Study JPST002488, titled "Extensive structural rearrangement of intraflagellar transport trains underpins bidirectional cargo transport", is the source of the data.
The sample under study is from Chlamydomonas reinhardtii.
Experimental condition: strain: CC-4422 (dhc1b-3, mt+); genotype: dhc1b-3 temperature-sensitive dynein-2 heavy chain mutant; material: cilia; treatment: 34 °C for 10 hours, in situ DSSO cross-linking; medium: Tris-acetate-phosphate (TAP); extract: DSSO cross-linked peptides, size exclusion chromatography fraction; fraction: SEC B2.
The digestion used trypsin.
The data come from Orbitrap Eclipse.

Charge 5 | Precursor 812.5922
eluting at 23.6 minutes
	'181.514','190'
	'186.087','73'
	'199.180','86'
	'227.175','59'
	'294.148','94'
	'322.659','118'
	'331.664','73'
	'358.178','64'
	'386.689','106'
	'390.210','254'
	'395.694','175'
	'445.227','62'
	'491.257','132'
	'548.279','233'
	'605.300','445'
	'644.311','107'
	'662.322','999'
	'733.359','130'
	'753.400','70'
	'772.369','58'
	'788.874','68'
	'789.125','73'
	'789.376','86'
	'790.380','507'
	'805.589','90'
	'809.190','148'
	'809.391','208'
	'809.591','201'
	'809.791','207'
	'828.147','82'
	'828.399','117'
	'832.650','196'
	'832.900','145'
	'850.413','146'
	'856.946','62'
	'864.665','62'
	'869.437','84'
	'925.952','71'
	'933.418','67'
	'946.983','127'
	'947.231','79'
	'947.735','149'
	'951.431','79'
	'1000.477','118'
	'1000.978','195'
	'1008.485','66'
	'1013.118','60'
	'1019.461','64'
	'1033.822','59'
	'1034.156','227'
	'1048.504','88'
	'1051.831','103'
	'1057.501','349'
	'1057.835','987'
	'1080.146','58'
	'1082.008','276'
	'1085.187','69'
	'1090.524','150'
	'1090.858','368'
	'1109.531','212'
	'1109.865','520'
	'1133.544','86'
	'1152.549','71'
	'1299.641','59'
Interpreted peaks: 390.210 (y4) | 491.257 (y5 +T) | 548.279 (y6 +G) | 605.300 (y7 +G) | 662.322 (y8 +G) | 331.664 (y8++) | 733.359 (y9 +A) | 790.380 (y10 +G) | 395.694 (y10++) | 445.227 (y11++ +V) | 227.175 (b2 +II) | 1299.641 (b11) | 869.437 (b15++) | 1000.477 (b17++ +MM) | 1082.008 (b18++ +Y) | 1033.822 (b28+++) | 1057.501 (b29+++ +A) | 1090.524 (b30+++ +V) | 1109.531 (b31+++ +G) | 294.148 (y7-H2O++) | 644.311 (y8-H2O) | 322.659 (y8-H2O++) | 358.178 (y9-H2O++) | 772.369 (y10-H2O) | 386.689 (y10-H2O++) | 925.952 (b16-H2O++) | 199.180 (a2) | 809.190 (precursor-NH3^5) | 186.087 (internal GAG) | 809.391 (precursor-NH3^5 13C) | 809.591 (precursor-NH3^5 13C2) | 809.791 (precursor-NH3^5 13C3) | 1000.978 (b17++ 13C) | 1057.835 (b29+++ 13C) | 1090.858 (b30+++ 13C) | 1109.865 (b31+++ 13C)
Candidate peptides:
1) IIETIIDRDDDLTHSMMYPTGAGRQPDGAVGAGGGTGASR | highly likely, 90%
PTMs: none
Monoisotopic mass: 4057.9222 Da
Error: +0.6 ppm
Matched intensity: 74%
Taxon: Chlamydomonas reinhardtii
Order taken from the database: E3-D11, L12-S15, P19-G28, G37-R40